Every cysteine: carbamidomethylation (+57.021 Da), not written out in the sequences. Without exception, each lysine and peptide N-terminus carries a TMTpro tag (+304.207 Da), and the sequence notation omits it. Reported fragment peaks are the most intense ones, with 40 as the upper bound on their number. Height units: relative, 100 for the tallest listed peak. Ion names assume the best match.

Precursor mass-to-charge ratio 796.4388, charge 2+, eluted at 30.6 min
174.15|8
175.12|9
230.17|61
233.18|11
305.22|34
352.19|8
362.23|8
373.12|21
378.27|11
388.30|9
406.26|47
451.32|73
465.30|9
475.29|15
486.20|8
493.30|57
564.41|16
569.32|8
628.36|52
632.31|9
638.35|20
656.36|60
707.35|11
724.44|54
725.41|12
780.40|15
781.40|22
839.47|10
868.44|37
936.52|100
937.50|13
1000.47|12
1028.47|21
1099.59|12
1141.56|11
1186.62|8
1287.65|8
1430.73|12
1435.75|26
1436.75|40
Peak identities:
451.32 y1
564.41 y2
724.44 y3
839.47 y4
936.52 y5
1099.59 y6
1186.62 y7
406.26 b1
493.30 b2
656.36 b3
868.44 b5
1028.47 b6
1141.56 b7
475.29 b2-H2O
638.35 b3-H2O
378.27 a1
465.30 a2
628.36 a3
1000.47 a6
373.12 internal PDC
486.20 internal PDCI
305.22 cleaved tag
Potential peptides: {"TSYPDCIK": "99%"}
Mods: only the fixed ones
Chemical formula: C58[13C]14H116N12[15N]4O21S
Calculated monoisotopic mass: 1590.8573 Da
Precursor mass error: +3.6 ppm
Explained intensity: 71%
Backbone bonds with an ion: 7 of 7
Neutral mass: 1590.863 Da

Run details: Biological source: Mus musculus. Sample details: material: medial prefrontal cortex. Digested with trypsin. Data acquired on Orbitrap Fusion Lumos.